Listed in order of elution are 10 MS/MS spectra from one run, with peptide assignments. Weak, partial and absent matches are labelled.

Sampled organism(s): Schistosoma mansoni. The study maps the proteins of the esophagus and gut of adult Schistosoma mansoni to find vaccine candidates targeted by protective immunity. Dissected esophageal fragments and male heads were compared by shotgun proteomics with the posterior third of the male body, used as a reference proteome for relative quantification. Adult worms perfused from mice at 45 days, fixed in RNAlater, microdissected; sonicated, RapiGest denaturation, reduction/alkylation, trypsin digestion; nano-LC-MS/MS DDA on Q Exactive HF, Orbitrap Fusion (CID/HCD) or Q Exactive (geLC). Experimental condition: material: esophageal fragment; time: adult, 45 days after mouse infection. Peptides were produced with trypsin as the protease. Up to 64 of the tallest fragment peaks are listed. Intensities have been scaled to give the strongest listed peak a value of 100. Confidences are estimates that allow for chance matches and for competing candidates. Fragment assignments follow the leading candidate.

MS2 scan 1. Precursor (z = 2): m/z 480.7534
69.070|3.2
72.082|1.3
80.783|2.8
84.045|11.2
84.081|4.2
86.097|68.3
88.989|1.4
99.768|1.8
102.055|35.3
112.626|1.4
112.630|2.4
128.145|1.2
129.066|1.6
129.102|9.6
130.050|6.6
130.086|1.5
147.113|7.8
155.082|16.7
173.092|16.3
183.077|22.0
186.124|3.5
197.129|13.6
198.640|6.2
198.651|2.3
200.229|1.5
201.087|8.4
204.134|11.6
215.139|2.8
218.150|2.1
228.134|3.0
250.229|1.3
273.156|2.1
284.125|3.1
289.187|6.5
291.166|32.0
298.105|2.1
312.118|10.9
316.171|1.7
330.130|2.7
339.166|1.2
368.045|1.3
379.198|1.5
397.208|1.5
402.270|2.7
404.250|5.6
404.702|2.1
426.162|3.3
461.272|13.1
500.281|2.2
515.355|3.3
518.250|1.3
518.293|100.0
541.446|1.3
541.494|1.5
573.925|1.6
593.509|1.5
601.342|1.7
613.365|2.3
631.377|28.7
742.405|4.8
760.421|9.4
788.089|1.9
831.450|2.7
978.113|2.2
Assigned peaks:
Imm-E-H2O	84.045
Imm-K-NH3	84.081
Imm-L/I	86.097
a1	102.055
y1-H2O	129.102
y1-NH3	130.086
y1	147.113
a2	173.092
b2-H2O	183.077
y2-H2O	186.124
b2	201.087
y2	204.134
IGG internal	228.134
y3-H2O	273.156
y3	291.166
b3-H2O	312.118
b3	330.130
y4	404.250
y5	461.272
y6-H2O	500.281
y6	518.293
y7-H2O	613.365
y7	631.377
y8-H2O	742.405
y8	760.421
y9	831.450
Best hit: EAEIGGLSGK - 99%
Molecular formula: C40H69N11O16
Calculated monoisotopic mass: 959.4924 Da
Precursor error: -0.1 ppm
Intensity explained: 79%
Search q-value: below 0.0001
Neutral mass: 959.492 Da

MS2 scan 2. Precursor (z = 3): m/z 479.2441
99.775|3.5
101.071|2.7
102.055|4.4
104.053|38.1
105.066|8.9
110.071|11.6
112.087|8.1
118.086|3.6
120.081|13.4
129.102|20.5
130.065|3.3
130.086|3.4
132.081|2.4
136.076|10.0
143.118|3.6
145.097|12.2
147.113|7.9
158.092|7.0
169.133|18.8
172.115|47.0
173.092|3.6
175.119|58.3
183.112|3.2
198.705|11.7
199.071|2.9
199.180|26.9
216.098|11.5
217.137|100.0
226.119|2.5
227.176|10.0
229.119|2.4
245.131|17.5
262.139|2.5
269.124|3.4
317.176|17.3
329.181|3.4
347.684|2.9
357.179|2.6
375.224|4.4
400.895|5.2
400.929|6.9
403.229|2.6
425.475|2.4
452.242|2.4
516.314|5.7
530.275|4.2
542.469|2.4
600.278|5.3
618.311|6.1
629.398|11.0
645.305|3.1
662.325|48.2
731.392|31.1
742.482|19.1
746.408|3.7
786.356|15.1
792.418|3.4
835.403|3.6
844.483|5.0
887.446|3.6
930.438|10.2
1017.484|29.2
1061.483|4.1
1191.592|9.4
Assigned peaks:
Imm-Q	101.071
Imm-E	102.055
Imm-M	104.053
Imm-R-NH3	112.087
Imm-F	120.081
y1-NH3	158.092
y1	175.119
IL-CO internal	199.180
a2	217.137
IL internal	227.176
b2	245.131
LMER internal	530.275
y5-NH3	645.305
y5	662.325
y7-NH3	930.438
y8-NH3	1061.483
y9	1191.592
Best hit: MILMERPFQDR - 90%
Molecular formula: C62H102N18O17S2
Calculated monoisotopic mass: 1434.7112 Da
Precursor error: -0.5 ppm
Intensity explained: 48%
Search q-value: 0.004
Neutral mass: 1434.710 Da
Likely also present: SQLILLDR, 2+, precursor 479.29. Ions: b2 216.098, b3 329.181, y3 403.229, y4 516.314, y5 629.398, y6 742.482

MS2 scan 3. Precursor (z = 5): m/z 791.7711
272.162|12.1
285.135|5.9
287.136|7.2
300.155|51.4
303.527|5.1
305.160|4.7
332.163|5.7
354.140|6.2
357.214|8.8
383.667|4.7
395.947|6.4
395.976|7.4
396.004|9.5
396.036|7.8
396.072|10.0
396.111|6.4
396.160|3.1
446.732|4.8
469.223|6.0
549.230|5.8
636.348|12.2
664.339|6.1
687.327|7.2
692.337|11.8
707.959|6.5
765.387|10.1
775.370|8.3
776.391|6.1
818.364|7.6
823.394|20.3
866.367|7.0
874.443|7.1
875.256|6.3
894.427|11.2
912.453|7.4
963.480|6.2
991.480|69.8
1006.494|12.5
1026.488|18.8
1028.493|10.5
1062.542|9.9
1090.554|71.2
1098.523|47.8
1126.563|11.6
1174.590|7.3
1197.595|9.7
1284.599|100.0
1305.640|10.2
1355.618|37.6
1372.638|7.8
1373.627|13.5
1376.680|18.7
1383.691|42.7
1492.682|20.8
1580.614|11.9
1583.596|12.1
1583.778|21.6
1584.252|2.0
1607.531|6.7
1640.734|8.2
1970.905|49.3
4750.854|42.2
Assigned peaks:
a3	272.162
FH internal	285.135
TGGA internal	287.136
b3	300.155
PFS internal	332.163
y5	636.348
PFSFHA internal	687.327
y6	765.387
b8	823.394
y7	894.427
b10	991.480
b11	1090.554
y9	1098.523
y11	1284.599
b14	1305.640
y12	1355.618
y26-H2O++	1373.627
b15	1376.680
y13	1492.682
y17	1970.905
Best hit: DAIVETHGPAVTGGAFDTSGTPFSFHAGEGFEEGRFEK - 90%
Molecular formula: C176H252N46O59
Calculated monoisotopic mass: 3953.8133 Da
Precursor error: +1.5 ppm
Intensity explained: 59%
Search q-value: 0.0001
Neutral mass: 3953.819 Da

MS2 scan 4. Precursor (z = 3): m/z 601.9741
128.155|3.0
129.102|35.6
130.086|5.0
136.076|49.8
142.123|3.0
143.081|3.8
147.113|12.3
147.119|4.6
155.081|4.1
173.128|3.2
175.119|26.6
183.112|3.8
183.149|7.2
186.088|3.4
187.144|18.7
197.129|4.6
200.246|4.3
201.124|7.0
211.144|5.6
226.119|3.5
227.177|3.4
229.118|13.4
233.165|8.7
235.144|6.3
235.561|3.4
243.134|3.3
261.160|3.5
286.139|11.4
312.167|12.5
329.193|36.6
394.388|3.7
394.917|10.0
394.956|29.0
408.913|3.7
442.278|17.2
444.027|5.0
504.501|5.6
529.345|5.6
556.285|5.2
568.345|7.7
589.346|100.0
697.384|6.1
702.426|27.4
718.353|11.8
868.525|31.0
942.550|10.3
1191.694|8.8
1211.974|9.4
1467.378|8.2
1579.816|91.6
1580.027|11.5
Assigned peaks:
y1	175.119
a2	201.124
b2	229.118
b3	286.139
y3-NH3	312.167
y3	329.193
y4	442.278
y5	589.346
y6	702.426
Best hit: IDGLSC[Carbamidomethyl]GVNDAIFIPGR - 90%
Molecular formula: C78H126N22O25S
Calculated monoisotopic mass: 1802.8985 Da
Precursor error: +1.1 ppm
Intensity explained: 35%
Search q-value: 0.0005
Neutral mass: 1802.900 Da

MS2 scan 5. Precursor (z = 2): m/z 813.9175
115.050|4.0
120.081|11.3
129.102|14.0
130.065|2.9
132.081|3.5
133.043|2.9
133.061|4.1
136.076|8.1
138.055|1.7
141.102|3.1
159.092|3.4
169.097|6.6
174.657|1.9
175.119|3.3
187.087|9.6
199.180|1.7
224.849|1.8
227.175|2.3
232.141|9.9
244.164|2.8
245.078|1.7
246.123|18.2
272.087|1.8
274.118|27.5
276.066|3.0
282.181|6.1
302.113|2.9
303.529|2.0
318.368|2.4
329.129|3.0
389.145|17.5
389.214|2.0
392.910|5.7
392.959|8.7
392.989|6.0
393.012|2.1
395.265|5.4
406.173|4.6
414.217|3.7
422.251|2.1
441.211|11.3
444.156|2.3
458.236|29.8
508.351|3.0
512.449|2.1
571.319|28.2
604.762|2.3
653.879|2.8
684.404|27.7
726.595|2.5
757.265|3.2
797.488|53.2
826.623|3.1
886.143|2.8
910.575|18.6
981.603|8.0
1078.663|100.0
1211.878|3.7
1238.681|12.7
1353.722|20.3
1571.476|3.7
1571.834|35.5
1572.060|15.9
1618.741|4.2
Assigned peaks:
Imm-C(cam)	133.043
PA-CO internal	141.102
Imm-W	159.092
PA internal	169.097
y1	175.119
IL-CO internal	199.180
IL internal	227.175
y2	232.141
a2	246.123
b2	274.118
DC[Carbamidomethyl] internal	276.066
PAI internal	282.181
WD internal	302.113
C[Carbamidomethyl]PA internal	329.129
b3	389.145
PAIL internal	395.265
y4-NH3	441.211
DC[Carbamidomethyl]PA internal	444.156
y4	458.236
PAILI internal	508.351
y5	571.319
y6	684.404
y7	797.488
y8	910.575
y9	981.603
y10	1078.663
y12	1353.722
Best hit: SWDC[Carbamidomethyl]PAILILPEGR - 99%
Molecular formula: C73H115N19O21S
Calculated monoisotopic mass: 1625.8236 Da
Precursor error: -1.9 ppm
Intensity explained: 67%
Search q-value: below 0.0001
Neutral mass: 1625.820 Da

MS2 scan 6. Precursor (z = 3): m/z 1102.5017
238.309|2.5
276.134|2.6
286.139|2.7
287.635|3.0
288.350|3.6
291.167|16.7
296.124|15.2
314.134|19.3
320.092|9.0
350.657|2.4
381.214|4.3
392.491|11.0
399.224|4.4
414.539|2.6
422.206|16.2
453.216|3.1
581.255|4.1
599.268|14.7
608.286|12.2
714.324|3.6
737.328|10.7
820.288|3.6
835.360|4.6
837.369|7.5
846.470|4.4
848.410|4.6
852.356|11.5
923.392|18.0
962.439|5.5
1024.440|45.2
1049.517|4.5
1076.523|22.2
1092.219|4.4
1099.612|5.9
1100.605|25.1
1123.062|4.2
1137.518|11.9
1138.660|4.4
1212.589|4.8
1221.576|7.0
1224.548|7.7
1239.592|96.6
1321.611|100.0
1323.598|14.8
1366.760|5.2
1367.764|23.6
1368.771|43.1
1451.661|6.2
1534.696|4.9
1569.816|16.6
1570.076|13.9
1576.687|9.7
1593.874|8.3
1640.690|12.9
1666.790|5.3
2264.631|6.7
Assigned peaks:
FQ internal	276.134
IGD internal	286.139
y3	291.167
PDT-H2O internal	296.124
PDT internal	314.134
GDM[Oxidation] internal	320.092
PSLT internal	399.224
y4	422.206
PDTIGD internal	599.268
y5	608.286
y6	737.328
b7	848.410
y7	852.356
y8	923.392
y9	1024.440
b9	1076.523
y10	1137.518
b10-H2O	1221.576
y11	1224.548
b10	1239.592
y12	1321.611
b12	1451.661
b13-H2O	1534.696
y15-CH4SO	1576.687
y15	1640.690
Best hit: KSELFQDDLYPDTIGDM[Oxidation]PSLTADEWMSGK - 99%
Molecular formula: C144H217N33O52S2
Calculated monoisotopic mass: 3304.4792 Da
Precursor error: +1.2 ppm
Intensity explained: 65%
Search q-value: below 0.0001
Neutral mass: 3304.483 Da

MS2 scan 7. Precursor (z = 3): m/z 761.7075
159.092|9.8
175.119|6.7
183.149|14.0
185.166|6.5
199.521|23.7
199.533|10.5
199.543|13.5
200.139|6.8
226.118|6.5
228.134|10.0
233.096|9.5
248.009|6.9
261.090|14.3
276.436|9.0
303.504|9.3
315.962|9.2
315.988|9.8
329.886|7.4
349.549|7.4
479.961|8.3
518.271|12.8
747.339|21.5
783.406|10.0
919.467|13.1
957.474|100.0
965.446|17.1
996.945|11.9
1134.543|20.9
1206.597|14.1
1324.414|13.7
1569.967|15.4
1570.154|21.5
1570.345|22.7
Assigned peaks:
y1	175.119
a2	233.096
b2	261.090
y4	518.271
y6	747.339
y8	957.474
b8	965.446
Best hit: MELSNYLNIFTPINDQQSR - 90%
Molecular formula: C99H155N27O33S
Calculated monoisotopic mass: 2282.1001 Da
Precursor error: +0.2 ppm
Intensity explained: 37%
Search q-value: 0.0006
Neutral mass: 2282.101 Da

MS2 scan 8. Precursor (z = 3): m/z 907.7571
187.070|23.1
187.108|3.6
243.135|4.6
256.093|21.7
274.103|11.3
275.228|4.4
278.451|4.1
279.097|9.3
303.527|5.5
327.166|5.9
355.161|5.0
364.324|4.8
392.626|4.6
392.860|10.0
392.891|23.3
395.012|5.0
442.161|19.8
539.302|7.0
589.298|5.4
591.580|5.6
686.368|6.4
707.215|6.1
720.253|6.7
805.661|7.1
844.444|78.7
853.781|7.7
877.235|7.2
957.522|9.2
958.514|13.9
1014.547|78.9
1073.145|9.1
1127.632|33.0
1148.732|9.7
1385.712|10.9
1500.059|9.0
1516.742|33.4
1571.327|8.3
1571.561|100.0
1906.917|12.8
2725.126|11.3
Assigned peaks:
b2	187.070
SV internal	187.108
EL internal	243.135
b3-H2O	256.093
b3	274.103
YD internal	279.097
b4-H2O	355.161
YDY internal	442.161
y5	539.302
y6	686.368
y8	844.444
y9	957.522
y10	1014.547
y11	1127.632
y13	1385.712
y14	1516.742
Best hit: GESVYDYYDIMEELGIGTFGAVHR - 90%
Molecular formula: C122H177N29O40S
Calculated monoisotopic mass: 2720.2428 Da
Precursor error: +2.4 ppm
Intensity explained: 55%
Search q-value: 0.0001
Neutral mass: 2720.249 Da

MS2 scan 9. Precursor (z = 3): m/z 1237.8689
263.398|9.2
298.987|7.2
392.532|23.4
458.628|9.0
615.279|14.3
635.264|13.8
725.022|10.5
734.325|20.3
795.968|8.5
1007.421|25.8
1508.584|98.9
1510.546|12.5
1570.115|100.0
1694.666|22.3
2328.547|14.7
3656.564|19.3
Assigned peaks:
b5	615.279
y5	635.264
y6	734.325
y9	1007.421
y14	1508.584
y15	1694.666
Best hit: DLEWASQTC[Carbamidomethyl]TLGWEVAGIWPSDSDGTDVNAC[Carbamidomethyl]DR - 60%
Neutral mass: 3710.585 Da

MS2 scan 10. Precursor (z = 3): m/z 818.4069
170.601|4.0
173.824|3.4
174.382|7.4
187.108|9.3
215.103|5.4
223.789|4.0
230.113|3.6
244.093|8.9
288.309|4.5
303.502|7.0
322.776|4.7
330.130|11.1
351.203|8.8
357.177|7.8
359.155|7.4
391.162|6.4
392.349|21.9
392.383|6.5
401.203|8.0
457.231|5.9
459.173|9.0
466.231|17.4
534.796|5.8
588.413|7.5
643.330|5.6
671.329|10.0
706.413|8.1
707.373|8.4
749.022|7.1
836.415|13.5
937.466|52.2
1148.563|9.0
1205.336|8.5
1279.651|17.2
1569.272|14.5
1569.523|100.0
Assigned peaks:
a2	187.108
b2	215.103
b3	330.130
y3	351.203
DQI internal	357.177
TEQ internal	359.155
FDQ internal	391.162
DVEL internal	457.231
DDVE internal	459.173
y4	466.231
a6	643.330
b6	671.329
y6	707.373
y7	836.415
y8	937.466
y11	1279.651
Best hit: VDDVELFDQITQLTEQIDGFK - 90%
Molecular formula: C109H169N25O39
Calculated monoisotopic mass: 2452.2010 Da
Precursor error: -0.8 ppm
Intensity explained: 44%
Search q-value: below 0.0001
Neutral mass: 2452.199 Da